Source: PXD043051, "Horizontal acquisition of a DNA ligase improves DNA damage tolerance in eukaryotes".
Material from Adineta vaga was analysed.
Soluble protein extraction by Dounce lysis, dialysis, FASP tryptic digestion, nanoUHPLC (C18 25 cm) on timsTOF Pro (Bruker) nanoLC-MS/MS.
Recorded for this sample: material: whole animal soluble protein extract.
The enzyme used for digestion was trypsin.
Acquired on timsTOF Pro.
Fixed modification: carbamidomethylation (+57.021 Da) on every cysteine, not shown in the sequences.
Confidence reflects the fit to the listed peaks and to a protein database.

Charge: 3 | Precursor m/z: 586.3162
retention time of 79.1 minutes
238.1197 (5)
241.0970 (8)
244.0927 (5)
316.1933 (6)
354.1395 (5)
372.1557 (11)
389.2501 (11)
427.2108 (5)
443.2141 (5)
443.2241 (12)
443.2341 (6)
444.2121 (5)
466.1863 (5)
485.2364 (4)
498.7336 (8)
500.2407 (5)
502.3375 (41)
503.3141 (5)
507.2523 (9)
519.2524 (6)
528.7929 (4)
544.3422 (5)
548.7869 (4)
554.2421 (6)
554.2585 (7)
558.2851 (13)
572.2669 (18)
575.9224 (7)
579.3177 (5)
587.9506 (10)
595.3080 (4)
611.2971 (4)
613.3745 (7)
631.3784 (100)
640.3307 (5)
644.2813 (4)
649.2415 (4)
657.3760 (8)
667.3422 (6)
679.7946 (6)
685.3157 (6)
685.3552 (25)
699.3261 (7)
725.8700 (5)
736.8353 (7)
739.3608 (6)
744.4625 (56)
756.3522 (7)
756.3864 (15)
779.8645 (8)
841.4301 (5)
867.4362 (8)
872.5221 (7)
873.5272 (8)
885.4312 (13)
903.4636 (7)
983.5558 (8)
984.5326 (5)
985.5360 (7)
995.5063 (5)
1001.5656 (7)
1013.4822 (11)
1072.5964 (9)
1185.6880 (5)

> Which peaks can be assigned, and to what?
244.0927 [int NE], 316.1933 [y5^2], 389.2501 [y3], 444.2121 [b4], 485.2364 [int LNEQ], 502.3375 [y4], 554.2585 [b5-H2O], 572.2669 [b5], 613.3745 [y5-H2O], 631.3784 [y5], 657.3760 [y11^2], 667.3422 [b6-H2O], 685.3552 [b6], 739.3608 [b7-NH3], 744.4625 [y6], 756.3864 [b7], 872.5221 [y7], 873.5272 [y7+i], 885.4312 [b8], 983.5558 [y8-H2O], 984.5326 [y8-NH3], 1001.5656 [y8], 1013.4822 [b9], 1072.5964 [y9], 1185.6880 [y10]

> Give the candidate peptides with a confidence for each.
SLNEQLAEQIEIITR
Probability correct: 99%

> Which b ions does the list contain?
b4, b5, b6, b7, b8 and b9.

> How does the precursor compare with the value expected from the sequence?
The calculated value is m/z 586.3195, and the resulting error is -5.6 ppm.

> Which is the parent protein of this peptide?
Paramyosin (XAT740_LOCUS16153, A0A814L4G3, Adineta ricciae), residues 381 to 395.

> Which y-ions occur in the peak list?
y3, y4, y5, y6, y7, y8, y9, y10 and y11.